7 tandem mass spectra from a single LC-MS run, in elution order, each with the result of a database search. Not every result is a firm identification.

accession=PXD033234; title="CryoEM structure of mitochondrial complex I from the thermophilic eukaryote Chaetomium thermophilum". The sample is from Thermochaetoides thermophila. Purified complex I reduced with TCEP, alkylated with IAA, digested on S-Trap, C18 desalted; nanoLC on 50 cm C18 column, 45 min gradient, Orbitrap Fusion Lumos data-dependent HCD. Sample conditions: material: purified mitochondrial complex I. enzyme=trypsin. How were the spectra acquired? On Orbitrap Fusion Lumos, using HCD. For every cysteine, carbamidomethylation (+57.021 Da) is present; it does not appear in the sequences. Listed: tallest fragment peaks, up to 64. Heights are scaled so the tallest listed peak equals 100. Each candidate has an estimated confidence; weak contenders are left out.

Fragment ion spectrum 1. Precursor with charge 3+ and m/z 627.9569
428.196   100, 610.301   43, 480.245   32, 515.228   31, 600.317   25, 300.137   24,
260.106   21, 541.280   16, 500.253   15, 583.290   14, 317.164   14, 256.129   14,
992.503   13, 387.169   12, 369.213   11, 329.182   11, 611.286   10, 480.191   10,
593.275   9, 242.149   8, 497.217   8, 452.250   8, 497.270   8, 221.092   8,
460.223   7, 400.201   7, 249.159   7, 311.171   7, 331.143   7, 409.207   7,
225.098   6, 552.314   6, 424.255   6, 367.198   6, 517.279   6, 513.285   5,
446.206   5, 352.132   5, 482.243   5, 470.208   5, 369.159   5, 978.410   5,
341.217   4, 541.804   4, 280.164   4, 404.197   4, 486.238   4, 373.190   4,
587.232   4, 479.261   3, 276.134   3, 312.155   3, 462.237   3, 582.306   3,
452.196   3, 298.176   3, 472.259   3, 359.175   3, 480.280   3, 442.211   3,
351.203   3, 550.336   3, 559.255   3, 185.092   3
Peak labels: 550.34 y4, 992.50 y8, 225.10 b2 +SH
Assignment: SHDNPAMHPTEDVYIR
Confidence: tentative
Measured neutral mass: 1880.849 Da

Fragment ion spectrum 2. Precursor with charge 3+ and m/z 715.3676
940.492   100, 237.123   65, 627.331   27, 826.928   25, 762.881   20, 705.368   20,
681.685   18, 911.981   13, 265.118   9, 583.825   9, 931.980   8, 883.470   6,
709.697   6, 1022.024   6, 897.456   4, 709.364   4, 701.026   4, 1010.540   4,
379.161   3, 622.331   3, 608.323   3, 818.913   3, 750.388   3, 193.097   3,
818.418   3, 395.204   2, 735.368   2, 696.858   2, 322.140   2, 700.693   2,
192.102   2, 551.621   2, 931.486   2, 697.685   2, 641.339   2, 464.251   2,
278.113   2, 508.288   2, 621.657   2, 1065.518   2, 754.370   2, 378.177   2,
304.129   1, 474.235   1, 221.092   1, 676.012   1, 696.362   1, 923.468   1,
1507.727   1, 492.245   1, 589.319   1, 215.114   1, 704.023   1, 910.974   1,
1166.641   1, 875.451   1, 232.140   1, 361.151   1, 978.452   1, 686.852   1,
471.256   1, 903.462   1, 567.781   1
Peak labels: 232.14 y2 +GR, 395.20 y3 +Y, 508.29 y4 +L, 622.33 y5 +N, 750.39 y6 +Q, 897.46 y7 +F, 1010.54 y8 +I, 1166.64 y9 +R, 583.83 y9(2+), 641.34 y10(2+) +D, 705.37 y11(2+) +Q, 762.88 y12(2+) +D, 826.93 y13(2+) +K, 883.47 y14(2+) +L, 911.98 y15(2+) +G, 608.32 y15(3+), 940.49 y16(2+) +G, 627.33 y16(3+), 1022.02 y17(2+) +Y, 681.69 y17(3+), 265.12 b2 +TY, 322.14 b3 +G, 379.16 b4 +G, 492.25 b5 +L, 735.37 b7 +KD, 978.45 b9 +QD, 567.78 b10(2+) +R, 818.91 b14(2+), 875.45 b15(2+) +L, 215.11 y2-17, 378.18 y3-17, 696.36 y11-18(2+), 696.86 y11-17(2+), 1507.73 y12-17, 754.37 y12-17(2+), 818.42 y13-17(2+), 903.46 y15-17(2+), 931.49 y16-18(2+), 931.98 y16-17(2+), 304.13 b3-18, 361.15 b4-18, 474.24 b5-18, 237.12 a2, 464.25 a5, 709.36 parent-18(3+), 709.70 parent-17(3+), 193.10 internal YG-28, 221.09 internal YG, 278.11 internal YGG
Assignment: TYGGLKDQDRIFQNLYGR
Confidence: firm
Modifications: none
Precursor mass error: -0.0 ppm
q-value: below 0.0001
Measured neutral mass: 2143.081 Da

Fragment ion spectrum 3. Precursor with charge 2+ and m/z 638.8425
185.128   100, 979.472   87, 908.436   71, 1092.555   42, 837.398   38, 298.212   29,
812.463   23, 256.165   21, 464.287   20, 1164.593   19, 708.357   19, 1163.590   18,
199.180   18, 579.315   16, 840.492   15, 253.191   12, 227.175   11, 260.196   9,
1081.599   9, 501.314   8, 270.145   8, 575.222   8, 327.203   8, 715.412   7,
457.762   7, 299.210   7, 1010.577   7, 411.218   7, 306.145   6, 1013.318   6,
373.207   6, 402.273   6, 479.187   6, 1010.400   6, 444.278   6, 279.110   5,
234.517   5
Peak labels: 260.20 y2 +LK, 464.29 y4 +GF, 579.32 y5 +D, 708.36 y6 +E, 837.40 y7 +E, 908.44 y8 +A, 979.47 y9 +A, 1092.56 y10 +L, 1163.59 y11 +A, 185.13 b2 +IA, 298.21 b3 +L, 256.17 internal ALA, 327.20 internal ALAA, 1164.59 y11 M+1
Assignment: IALAAEEDGFLK
Confidence: firm
Modifications: none
Precursor mass error: -0.5 ppm
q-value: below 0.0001
Measured neutral mass: 1275.670 Da

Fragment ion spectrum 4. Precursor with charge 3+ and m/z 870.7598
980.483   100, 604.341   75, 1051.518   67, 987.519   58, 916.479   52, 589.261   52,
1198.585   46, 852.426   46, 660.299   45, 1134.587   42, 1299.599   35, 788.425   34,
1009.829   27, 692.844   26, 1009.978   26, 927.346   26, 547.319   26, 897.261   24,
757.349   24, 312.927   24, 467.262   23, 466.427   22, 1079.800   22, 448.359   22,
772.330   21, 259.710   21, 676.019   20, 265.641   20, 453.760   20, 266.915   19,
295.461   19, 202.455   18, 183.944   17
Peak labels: 547.32 y5, 604.34 y6 +G, 852.43 y8 +TM(+15.99), 980.48 y10 +GA, 1051.52 y11 +A, 1198.59 y12 +F, 1299.60 b12, 788.43 y8-64, 916.48 y10-64, 987.52 y11-64, 1134.59 y12-64
Assignment: EKEDWVNNGIGGLFAGATM(+15.99)GLTTGR
Confidence: good
Modifications: oxidation on M19
Precursor mass error: +1.2 ppm
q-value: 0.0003
Measured neutral mass: 2609.258 Da

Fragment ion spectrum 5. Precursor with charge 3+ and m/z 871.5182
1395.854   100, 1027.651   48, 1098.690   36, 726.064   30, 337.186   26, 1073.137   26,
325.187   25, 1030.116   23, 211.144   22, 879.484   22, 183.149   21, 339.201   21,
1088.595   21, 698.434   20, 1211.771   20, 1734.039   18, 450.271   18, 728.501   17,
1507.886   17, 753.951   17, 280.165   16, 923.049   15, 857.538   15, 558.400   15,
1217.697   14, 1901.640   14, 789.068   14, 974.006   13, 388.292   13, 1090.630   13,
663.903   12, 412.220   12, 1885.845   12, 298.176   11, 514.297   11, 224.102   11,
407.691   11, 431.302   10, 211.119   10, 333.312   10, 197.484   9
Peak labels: 388.29 y3 +LKK, 558.40 y5 +GI, 728.50 y7 +GI, 857.54 y8 +E, 1027.65 y10 +GL, 1098.69 y11 +A, 1211.77 y12 +L, 1395.85 y14 +PS, 698.43 y14(2+), 1734.04 y17 +PIQ, 1073.14 y21(2+), 879.48 b9, 1217.70 b12 +PIQ, 753.95 y15-17(2+), 923.05 y18-17(2+), 337.19 b4-18, 450.27 b5-18, 183.15 internal PI-28, 211.14 internal PI, 280.17 internal PSI-18, 298.18 internal PSI, 325.19 internal PVQ, 339.20 internal QPI, 412.22 internal SPVQ
Assignment: LGPSISPVQPIQPSLAGLEGIGILKK
Confidence: good
Modifications: none
Precursor mass error: +0.6 ppm
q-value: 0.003
Measured neutral mass: 2611.533 Da

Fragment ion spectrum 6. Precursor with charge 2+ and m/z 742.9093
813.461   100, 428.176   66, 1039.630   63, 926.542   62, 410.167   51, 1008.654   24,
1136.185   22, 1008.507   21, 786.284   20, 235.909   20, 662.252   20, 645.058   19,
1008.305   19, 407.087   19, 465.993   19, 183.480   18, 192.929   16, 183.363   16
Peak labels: 813.46 y8, 926.54 y9 +L, 1039.63 y10 +I, 428.18 b4-18, 1008.51 b9-18
Assignment: (+42.01)-SNTTILPAWAAGLK
Confidence: tentative
Measured neutral mass: 1483.804 Da

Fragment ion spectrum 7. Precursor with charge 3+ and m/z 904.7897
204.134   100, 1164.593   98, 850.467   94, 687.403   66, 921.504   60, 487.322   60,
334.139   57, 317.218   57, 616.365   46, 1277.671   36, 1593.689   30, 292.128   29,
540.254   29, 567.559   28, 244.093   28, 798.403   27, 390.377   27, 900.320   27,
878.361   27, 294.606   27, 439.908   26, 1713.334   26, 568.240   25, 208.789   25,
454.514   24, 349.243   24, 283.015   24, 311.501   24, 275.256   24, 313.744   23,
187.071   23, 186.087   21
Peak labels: 204.13 y2 +GK, 317.22 y3 +I, 487.32 y5 +GL, 616.37 y6 +E, 687.40 y7 +A, 850.47 y8 +Y, 921.50 y9 +A, 1164.59 y11 +NE, 1277.67 y12 +I, 187.07 b2 +GE, 334.14 b3 +F, 878.36 b8-18, 186.09 internal NA, 244.09 internal NE, 292.13 internal YQ, 568.24 internal EFYQ
Assignment: GEFYQEAAILQNAINEAYAEGLIGK
Confidence: good
Modifications: none
Precursor mass error: +1.1 ppm
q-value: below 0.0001
Measured neutral mass: 2711.347 Da